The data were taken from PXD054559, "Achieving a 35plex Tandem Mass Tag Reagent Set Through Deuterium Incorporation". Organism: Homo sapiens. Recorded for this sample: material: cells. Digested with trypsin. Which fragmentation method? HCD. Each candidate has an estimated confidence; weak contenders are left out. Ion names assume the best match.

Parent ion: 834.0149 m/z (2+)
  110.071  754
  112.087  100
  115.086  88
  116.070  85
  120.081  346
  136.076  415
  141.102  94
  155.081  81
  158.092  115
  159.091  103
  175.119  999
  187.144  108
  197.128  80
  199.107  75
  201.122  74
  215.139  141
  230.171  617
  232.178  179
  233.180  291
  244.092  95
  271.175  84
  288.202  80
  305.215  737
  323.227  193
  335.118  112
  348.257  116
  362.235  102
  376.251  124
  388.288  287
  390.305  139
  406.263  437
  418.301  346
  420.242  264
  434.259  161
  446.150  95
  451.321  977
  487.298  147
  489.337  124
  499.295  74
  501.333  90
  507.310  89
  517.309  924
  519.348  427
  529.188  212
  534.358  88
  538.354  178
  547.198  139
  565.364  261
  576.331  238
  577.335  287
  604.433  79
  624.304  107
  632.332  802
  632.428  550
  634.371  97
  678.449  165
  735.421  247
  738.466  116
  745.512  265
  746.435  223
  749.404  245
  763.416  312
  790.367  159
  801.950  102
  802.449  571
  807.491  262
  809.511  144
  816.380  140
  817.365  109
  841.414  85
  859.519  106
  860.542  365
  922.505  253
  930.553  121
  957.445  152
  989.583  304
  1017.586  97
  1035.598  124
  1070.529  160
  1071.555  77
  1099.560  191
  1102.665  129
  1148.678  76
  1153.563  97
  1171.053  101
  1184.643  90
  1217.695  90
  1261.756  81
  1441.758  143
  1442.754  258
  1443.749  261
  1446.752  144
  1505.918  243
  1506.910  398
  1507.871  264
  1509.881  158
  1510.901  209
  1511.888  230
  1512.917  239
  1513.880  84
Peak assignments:
| m/z | ion |
|---|---|
| 305.215 | whole tag |
| 406.263 | b1 |
| 451.321 | y1 |
| 501.333 | b2-H2O |
| 519.348 | b2 |
| 565.364 | y2 |
| 604.433 | a3 |
| 632.428 | b3 |
| 678.449 | y3 |
| 745.512 | b4 |
| 807.491 | y4 |
| 860.542 | b5 |
| 922.505 | y5 |
| 989.583 | b6 |
| 1017.586 | y6-H2O |
| 1035.598 | y6 |
| 1102.665 | b7 |
| 1148.678 | y7 |
| 1261.756 | y8 |
Proposed sequence: (+304.21)-TLLIDELNK(+304.21)
Conf.: very high, 99%
Modifications: a TMTpro tag on the N-terminus and a TMTpro tag on K9 | Precursor error: -0.6 ppm | Intensity explained: 25% | Backbone bonds with an ion: 8 of 8 | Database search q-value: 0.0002 | Protein match: Anillin (ANLN, Q9NQW6) | Location: 771-779 | Taxon: Homo sapiens | Neutral mass: 1666.015 Da